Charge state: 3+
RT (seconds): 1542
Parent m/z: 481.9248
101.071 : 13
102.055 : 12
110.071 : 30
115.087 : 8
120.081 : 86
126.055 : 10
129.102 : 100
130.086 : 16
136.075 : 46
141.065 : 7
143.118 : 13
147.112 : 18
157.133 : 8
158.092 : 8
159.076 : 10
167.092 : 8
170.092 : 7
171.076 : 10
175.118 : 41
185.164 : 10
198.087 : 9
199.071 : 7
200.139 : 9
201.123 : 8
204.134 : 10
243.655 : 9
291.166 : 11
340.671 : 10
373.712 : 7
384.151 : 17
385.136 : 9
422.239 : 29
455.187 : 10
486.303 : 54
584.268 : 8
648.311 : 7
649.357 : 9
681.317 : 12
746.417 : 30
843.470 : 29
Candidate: QSADAKPPYPTLR (0.90)
Calculated mass: 1442.7518 Da
Backbone bonds with an ion: 4 of 12
Source protein: Uncharacterized protein (PTTT1_LOCUS12841, A0A8J9S5K0)
Protein positions: 161-173
Taxon: Phaeodactylum tricornutum
Neutral mass: 1442.753 Da
Order taken from the database: Q1-K6, P8-Y9, P10-L12
Ion assignments: a1 101.071; immonium Y 136.075; int SA-H2O 141.065; y1-NH3 158.092; int SA 159.076; y1 175.118; b2-H2O 198.087; b2-NH3 199.071; int AK 200.139; y4^2 243.655; b7-H2O^2 340.671; y6^2 373.712; b4-H2O 384.151; b4-NH3 385.136; y7^2 422.239; b5-H2O 455.187; y4 486.303; b6-NH3 584.268; b7-NH3 681.317; y6 746.417; y7 843.470

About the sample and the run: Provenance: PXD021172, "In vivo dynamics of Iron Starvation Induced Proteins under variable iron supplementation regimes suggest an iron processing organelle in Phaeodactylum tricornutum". The analysed material came from Phaeodactylum tricornutum. Cells grown in Mf medium, then 3 days iron-deficient ± 1 µM Ga(III)-DFCH; sonication with digitonin, acetone precipitation, trypsin digestion, ZipTip desalting; nanoLC C18 50 cm, 2 h gradient, Q Exactive Plus, HCD Top20 DDA. The enzyme used for digestion was trypsin. Instrument used: Q Exactive Plus.